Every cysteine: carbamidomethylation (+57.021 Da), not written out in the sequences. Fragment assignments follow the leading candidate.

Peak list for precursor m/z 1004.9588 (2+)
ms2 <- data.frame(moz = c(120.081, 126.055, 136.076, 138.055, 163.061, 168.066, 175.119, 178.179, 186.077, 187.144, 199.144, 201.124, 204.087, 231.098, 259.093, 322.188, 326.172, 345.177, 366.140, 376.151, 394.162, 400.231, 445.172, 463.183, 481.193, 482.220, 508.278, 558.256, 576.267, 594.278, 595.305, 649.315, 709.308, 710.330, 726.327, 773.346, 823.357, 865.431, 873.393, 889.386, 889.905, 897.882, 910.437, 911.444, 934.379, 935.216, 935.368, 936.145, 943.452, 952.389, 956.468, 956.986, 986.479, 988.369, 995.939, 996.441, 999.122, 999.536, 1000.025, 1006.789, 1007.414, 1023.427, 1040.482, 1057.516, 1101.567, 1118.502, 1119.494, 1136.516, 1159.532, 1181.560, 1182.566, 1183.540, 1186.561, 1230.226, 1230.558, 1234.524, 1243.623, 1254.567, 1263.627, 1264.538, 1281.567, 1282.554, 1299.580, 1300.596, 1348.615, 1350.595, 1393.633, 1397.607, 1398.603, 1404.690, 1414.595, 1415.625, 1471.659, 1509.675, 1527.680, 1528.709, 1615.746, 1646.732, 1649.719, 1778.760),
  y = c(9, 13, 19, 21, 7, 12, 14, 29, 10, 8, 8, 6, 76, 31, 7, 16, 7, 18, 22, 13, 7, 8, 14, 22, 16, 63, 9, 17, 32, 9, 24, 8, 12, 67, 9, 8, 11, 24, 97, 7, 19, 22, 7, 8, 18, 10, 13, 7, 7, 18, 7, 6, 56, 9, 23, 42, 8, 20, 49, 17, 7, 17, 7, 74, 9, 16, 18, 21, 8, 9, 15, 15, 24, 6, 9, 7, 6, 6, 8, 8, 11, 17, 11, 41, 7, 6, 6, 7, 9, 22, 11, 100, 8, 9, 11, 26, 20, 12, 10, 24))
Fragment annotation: y1 175.119, y2 322.188, y3 482.220, y4 595.305, y5 710.330, y6 873.393, y7 986.479, y8 1057.516, y9 1186.561, y10 1300.596, y11 1415.625, y12 1528.709, y13 1615.746, y14++ 889.905, b2 231.098, b3 394.162, b4 481.193, b5 594.278, b6 709.308, b7 823.357, b8 952.389, b9 1023.427, b10 1136.516, b11 1299.580, b12 1414.595, b13 1527.680, y8-NH3 1040.482, y11-H2O 1397.607, y11-NH3 1398.603, b3-H2O 376.151, b4-H2O 463.183, b5-H2O 576.267, b8-H2O 934.379, b8-NH3 935.368, b10-H2O 1118.502, b10-NH3 1119.494, b11-H2O 1281.567, b11-NH3 1282.554, b13-H2O 1509.675, parent-H2O++ 995.939, parent-NH3++ 996.441, int(SI) 201.124, F immonium 120.081, Y immonium 136.076
Peptide matches: {"ETYSIDNEALYDICFR": "99%"}
Molecular formula: C88H129N21O31S
Monoisotopic mass: 2007.8884 Da
Intensity explained: 60%
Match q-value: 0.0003
Residues the ladder does not order: E1-T2

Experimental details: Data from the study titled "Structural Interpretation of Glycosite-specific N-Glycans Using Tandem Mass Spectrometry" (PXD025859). The study develops StrucGP, an algorithm for interpreting site-specific N-glycan structures on intact glycopeptides from tandem mass spectra. Intact glycopeptides from mouse brain, Drosophila cells and a mixture of four standard glycoproteins were analysed, using different combinations of desalting and enrichment columns and exoglycosidase digestions (sialidase, fucosidase, hexosaminidase, galactosidase) to validate the structure assignments. Sample conditions: organism: Mus musculus; material: brain; treatment: sialidase. Proteins were cut into peptides with trypsin. Instrument used: Orbitrap Fusion Lumos. Fragmentation used: HCD.